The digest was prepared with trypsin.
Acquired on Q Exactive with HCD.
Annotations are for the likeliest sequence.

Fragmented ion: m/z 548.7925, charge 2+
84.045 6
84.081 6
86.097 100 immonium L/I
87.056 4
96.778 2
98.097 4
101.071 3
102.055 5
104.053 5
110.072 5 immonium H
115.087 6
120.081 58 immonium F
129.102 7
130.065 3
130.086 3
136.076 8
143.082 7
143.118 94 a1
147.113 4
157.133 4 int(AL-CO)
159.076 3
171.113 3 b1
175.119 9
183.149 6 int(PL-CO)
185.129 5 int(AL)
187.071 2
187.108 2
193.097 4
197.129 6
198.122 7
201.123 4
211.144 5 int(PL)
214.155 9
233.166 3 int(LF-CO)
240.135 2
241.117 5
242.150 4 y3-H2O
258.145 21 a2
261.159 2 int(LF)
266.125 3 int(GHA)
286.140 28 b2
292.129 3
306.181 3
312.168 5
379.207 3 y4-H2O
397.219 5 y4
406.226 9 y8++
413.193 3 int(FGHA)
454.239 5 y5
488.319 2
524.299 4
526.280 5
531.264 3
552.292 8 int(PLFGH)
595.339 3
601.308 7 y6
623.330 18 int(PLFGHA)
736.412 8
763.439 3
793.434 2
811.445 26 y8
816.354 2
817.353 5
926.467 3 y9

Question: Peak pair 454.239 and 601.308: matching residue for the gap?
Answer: Observed difference: 147.069. Matching residue: phenylalanine (F). Residue mass: 147.068.

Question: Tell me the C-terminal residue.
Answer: Glycine (G).

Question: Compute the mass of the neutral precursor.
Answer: From (m/z − 1.00728) × 2 we get 1095.570 Da.

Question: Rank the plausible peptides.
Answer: [+57.0215]-LDPLFGHALG, probability 85%

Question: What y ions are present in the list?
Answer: y4, y5, y6, y8 and y9.